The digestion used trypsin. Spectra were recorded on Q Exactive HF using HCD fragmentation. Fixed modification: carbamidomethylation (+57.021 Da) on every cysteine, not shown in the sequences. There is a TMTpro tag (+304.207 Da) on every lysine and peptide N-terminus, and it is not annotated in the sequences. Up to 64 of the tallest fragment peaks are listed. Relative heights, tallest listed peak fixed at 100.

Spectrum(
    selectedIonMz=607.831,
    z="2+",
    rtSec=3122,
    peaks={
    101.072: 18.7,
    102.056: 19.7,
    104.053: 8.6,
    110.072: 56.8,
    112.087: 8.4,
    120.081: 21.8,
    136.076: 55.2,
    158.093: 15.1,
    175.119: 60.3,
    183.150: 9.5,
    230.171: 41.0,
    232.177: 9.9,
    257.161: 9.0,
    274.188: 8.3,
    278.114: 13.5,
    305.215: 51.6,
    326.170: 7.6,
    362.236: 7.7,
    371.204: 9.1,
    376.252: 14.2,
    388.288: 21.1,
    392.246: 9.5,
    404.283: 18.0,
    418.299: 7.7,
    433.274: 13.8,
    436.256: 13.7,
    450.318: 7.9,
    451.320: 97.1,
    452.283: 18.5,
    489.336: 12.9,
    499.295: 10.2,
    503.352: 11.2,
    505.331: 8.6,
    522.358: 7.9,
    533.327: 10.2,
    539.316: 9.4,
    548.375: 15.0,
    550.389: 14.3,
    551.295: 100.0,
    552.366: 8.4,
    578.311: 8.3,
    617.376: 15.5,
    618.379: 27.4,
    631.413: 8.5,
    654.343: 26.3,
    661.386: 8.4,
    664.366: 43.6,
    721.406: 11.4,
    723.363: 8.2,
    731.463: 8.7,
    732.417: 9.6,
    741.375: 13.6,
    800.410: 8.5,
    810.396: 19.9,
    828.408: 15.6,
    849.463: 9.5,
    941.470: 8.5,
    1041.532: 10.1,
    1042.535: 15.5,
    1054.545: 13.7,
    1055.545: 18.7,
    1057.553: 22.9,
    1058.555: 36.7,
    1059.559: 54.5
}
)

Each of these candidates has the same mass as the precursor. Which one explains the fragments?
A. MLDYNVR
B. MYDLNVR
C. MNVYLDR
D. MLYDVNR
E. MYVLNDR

Answer: A

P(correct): 95%
Ion assignments:
m/z 175.119: y1
m/z 274.188: y2
m/z 551.295: y4
m/z 436.256: b1
m/z 664.366: b3
m/z 941.470: b5
m/z 158.093: y1-NH3
m/z 257.161: y2-NH3
m/z 371.204: y3-NH3
m/z 104.053: Imm-M
m/z 112.087: Imm-R-NH3
m/z 136.076: Imm-Y
m/z 305.215: whole tag